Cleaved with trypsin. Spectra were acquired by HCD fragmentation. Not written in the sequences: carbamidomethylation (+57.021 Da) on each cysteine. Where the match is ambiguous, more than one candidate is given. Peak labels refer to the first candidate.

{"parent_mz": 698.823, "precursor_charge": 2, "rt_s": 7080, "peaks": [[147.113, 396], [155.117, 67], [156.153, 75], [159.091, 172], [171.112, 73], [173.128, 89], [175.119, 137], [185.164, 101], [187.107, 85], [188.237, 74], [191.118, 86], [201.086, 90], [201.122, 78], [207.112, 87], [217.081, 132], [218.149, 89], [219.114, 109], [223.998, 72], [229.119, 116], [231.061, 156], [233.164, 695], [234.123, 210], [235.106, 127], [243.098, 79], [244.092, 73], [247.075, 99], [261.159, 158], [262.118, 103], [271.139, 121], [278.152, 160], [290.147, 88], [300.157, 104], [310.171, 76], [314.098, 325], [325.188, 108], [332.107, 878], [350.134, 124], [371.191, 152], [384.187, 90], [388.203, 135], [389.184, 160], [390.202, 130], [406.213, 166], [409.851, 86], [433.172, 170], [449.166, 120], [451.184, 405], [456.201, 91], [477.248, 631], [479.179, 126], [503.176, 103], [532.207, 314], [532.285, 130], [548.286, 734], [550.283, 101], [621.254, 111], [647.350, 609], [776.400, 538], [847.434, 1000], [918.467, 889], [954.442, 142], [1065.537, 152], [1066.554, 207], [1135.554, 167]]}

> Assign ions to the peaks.
147.113 (y1); 171.112 (internal-VA); 191.118 (internal-FA-CO); 201.086 (internal-AE); 201.122 (internal-EV-CO); 217.081 (b2); 219.114 (internal-FA); 229.119 (internal-EV); 231.061 (internal-N[Deamidated]D); 271.139 (internal-AAQ); 278.152 (y2); 290.147 (internal-FAA); 300.157 (internal-AEV); 314.098 (b3-H2O); 332.107 (b3); 371.191 (internal-AAEV); 388.203 (y3-H2O); 389.184 (y3-NH3); 406.213 (y3); 449.166 (internal-N[Deamidated]DFA); 451.184 (a4); 477.248 (y4); 479.179 (b4); 532.207 (b5-H2O); 548.286 (y5); 621.254 (b6); 647.350 (y6); 776.400 (y7); 847.434 (y8); 918.467 (y9); 1065.537 (y10)

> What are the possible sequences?
1. TN[Deamidated]DFAAEVAAQMK - 0.99

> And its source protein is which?
Elongation factor Ts (tsf, P61331, Bdellovibrio bacteriovorus), residues 294 to 306.

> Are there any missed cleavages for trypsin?
Count: 0.

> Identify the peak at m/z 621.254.
The peak at m/z 621.254 is b6: the first 6 residues (TNDFAA), charge 1+.

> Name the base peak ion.
m/z 847.434 corresponds to y8, i.e. the last 8 residues (AEVAAQMK), charge 1+.